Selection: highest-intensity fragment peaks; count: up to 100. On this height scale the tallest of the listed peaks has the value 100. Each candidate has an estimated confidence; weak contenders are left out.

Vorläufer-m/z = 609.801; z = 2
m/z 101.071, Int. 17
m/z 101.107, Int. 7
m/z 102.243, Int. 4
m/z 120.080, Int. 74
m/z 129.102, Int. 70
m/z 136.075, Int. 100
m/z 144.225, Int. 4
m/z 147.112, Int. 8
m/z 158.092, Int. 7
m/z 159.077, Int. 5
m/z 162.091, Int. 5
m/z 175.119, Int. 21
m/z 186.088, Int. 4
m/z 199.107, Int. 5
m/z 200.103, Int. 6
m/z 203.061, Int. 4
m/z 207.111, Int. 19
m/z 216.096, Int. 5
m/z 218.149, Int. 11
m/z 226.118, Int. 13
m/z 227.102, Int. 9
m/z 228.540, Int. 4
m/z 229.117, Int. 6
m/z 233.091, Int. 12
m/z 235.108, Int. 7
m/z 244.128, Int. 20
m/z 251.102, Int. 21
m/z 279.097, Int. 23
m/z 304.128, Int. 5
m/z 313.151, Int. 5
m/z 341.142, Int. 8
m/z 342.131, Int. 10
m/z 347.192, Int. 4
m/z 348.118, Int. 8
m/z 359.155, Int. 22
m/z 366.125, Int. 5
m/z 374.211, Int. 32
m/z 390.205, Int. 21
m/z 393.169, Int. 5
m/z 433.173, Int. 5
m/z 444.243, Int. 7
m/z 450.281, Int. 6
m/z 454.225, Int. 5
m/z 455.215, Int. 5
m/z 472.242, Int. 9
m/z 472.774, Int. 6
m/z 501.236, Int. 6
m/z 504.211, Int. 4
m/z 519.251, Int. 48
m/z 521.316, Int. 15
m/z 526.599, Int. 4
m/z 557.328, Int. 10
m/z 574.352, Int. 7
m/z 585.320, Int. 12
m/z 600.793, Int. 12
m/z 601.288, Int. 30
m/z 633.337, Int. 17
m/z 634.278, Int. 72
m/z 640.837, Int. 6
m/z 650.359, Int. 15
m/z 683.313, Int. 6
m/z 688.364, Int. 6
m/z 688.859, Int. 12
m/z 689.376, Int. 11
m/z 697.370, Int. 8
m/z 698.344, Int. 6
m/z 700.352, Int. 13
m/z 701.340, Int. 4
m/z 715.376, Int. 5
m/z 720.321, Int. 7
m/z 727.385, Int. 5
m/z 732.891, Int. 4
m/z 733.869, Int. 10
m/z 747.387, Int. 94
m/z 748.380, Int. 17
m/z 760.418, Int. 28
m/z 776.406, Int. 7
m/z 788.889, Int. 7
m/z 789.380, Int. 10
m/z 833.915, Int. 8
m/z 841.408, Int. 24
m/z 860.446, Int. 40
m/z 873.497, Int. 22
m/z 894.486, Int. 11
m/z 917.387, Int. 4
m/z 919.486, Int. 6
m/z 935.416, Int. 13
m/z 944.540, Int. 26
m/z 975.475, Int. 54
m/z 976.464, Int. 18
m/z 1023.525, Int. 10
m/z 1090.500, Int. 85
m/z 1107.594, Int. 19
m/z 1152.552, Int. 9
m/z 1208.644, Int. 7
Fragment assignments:
- 101.107: a1
- 158.092: y1-NH3
- 175.119: y1
- 216.096: internal-GSA
- 226.118: b2-H2O
- 227.102: b2-NH3
- 244.128: b2
- 341.142: b3-H2O
- 342.131: b3-NH3
- 359.155: b3
- 390.205: y4
- 444.243: a4
- 454.225: b4-H2O
- 455.215: b4-NH3
- 472.242: b4
- 501.236: y5-H2O
- 519.251: y5
- 557.328: a5
- 585.320: b5
- 600.793: parent-H2O^2
- 601.288: parent-NH3^2
- 634.278: y6
- 700.352: b6
- 860.446: y8
- 975.475: y9
- 1090.500: y10
Top candidate: KDDLLDEGSAR (99%)
Modifications: none; Chemical formula: C49H83N15O21; Theoretical neutral mass: 1217.5888 Da; Share of listed intensity explained: 36%; Cleavages seen: 8 of 10; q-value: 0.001; Taxon: Eubacterium maltosivorans; Termini: one end was not made by the enzyme

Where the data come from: The sample analysed here came from Eubacterium maltosivorans. Conditions of this sample: material: cells; medium: basal medium with 2.5 g/L peptone and 2.5 g/L yeast extract; time: late exponential phase. Cleavage enzyme: trypsin. Instrument and fragmentation method: Orbitrap Exploris 480, HCD.